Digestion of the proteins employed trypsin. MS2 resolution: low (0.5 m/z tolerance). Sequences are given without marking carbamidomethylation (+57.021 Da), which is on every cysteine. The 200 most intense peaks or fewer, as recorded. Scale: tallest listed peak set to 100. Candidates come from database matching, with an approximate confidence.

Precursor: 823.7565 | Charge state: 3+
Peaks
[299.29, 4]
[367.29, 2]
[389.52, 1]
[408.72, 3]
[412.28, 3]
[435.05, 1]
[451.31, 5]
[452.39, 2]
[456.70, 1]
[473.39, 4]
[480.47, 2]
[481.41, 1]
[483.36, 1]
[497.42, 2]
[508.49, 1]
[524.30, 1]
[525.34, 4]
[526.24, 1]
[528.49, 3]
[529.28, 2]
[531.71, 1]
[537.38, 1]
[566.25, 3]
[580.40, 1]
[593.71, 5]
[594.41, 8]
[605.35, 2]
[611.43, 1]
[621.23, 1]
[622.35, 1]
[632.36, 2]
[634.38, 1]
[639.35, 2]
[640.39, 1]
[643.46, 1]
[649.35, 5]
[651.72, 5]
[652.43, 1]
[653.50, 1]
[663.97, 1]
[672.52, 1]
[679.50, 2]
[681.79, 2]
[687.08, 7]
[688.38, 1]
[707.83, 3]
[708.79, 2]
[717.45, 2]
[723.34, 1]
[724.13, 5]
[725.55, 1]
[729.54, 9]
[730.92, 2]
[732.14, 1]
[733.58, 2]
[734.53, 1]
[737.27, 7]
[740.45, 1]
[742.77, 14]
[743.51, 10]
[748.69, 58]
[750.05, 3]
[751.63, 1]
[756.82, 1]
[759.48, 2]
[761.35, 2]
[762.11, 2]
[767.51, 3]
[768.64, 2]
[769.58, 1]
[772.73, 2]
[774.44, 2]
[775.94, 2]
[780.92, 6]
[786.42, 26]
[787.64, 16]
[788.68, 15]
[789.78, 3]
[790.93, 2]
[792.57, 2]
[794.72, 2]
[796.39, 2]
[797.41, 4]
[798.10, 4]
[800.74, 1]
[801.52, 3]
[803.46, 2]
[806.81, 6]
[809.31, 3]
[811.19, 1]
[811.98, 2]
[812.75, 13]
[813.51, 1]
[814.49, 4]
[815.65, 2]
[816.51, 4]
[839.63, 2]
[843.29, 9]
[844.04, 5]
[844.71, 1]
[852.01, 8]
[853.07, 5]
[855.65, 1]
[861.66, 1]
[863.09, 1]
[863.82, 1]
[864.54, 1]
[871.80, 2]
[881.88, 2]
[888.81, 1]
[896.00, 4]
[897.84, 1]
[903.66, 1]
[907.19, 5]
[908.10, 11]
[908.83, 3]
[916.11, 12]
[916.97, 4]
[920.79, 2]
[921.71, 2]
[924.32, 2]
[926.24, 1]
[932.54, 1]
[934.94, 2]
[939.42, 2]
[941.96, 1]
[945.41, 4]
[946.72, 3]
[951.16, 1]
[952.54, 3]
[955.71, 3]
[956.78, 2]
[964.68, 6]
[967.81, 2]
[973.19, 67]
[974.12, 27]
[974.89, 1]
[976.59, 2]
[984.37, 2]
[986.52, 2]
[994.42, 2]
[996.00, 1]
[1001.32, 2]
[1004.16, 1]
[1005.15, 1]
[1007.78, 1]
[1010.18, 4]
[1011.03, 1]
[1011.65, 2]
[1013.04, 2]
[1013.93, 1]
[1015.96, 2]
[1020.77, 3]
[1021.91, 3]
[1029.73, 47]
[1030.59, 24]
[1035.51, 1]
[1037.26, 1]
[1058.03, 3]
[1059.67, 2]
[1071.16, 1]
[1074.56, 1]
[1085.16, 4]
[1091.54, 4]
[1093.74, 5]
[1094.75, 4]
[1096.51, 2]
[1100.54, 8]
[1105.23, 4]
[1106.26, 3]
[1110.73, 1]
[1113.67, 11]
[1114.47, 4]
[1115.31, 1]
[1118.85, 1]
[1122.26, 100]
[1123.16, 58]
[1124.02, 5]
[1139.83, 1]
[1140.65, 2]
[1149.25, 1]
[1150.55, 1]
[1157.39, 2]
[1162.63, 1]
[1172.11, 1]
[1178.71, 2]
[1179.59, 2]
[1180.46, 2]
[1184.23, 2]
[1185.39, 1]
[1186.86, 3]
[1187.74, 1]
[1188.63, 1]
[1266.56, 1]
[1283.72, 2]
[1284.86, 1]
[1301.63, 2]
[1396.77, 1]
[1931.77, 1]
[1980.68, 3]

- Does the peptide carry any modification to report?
  Nope.

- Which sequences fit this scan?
  IIGQLNQQCIDLQEHIDYLR
Probability correct: 99%

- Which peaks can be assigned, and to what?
  408.72  y6^2
412.28  b4
451.31  y3
525.34  b5
526.24  b5+i
566.25  y4
707.83  y11^2
729.54  y17^3
742.77  y18-H2O^3 or y18-NH3^3
748.69  y18^3
767.51  b7
768.64  b7+i
786.42  y19^3
816.51  y6
843.29  y13-H2O^2 or y13-NH3^2
852.01  y13^2
896.00  b15^2
916.11  y14^2
945.41  y7
952.54  b16^2
973.19  y15^2
1010.18  b17^2
1029.73  y16^2
1091.54  b18^2
1093.74  y17^2
1122.26  y18^2
1178.71  y19^2

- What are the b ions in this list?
  b4, b5, b7, b15, b16, b17 and b18.

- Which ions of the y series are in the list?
  y3, y4, y6, y7, y11, y13, y14, y15, y16, y17, y18 and y19.

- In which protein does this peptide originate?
  B box-type domain-containing protein (A0A8W8MF18), residues 182 to 201; it is shared, with other genes numbering 3.

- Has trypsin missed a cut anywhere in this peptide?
  It has none.